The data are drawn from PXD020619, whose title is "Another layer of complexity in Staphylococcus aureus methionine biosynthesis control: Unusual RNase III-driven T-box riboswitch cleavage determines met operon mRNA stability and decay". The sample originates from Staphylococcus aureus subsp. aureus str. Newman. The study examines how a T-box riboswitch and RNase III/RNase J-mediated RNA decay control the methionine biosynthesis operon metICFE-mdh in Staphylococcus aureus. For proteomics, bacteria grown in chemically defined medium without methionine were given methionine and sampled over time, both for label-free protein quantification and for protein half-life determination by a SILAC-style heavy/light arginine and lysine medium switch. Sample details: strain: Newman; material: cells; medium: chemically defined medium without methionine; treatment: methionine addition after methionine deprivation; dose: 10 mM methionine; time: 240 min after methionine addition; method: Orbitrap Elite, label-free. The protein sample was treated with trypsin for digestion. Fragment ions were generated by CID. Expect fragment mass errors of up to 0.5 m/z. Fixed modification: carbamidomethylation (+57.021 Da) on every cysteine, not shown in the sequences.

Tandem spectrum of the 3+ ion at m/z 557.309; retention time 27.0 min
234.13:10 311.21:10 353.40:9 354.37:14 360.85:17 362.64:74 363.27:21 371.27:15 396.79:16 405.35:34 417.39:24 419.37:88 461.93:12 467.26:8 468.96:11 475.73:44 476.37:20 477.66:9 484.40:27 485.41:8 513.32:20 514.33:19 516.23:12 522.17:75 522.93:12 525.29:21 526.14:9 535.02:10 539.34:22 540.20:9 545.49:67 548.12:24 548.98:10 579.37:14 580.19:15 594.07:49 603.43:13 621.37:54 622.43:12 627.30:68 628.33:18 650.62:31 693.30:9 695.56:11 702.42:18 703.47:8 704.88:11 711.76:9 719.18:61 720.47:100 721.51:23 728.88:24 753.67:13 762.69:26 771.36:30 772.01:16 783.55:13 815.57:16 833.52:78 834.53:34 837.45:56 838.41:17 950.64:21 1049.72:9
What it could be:
1. GRPSDNPLIVHIHSK [99%]
Mods: none
Chemical formula: C73H120N24O21
Theoretical neutral mass: 1668.9060 Da
Bonds covered: 12 of 14
Protein match: Threonylcarbamoyl-AMP synthase (NWMN_2020, A0A0H3K9Q8)
Location: 62-76
Measured neutral mass: 1668.905 Da
Residues whose order the peaks leave open: G1-R2, S4-D5
Assigned peaks:
ion	m/z
y2	234.13
b3	311.21
y6++	360.85
b7++	362.64
y3	371.27
y7++	417.39
b8++	419.37
b9++	475.73
y4	484.40
y4 13C	485.41
b5 or y9-H2O++	513.32
y9++	522.17
b10++	525.29
y10++	579.37
b11++	594.07
y5	621.37
y5 13C	622.43
b6	627.30
b6 13C	628.33
b12++	650.62
y6-H2O	702.42
y6-H2O 13C	703.47
b13++	719.18
y6	720.47
y6 13C	721.51
y13++	728.88
b14++	762.69
y7	833.52
y7 13C	834.53
b8	837.45
b8 13C	838.41
b9	950.64
b10	1049.72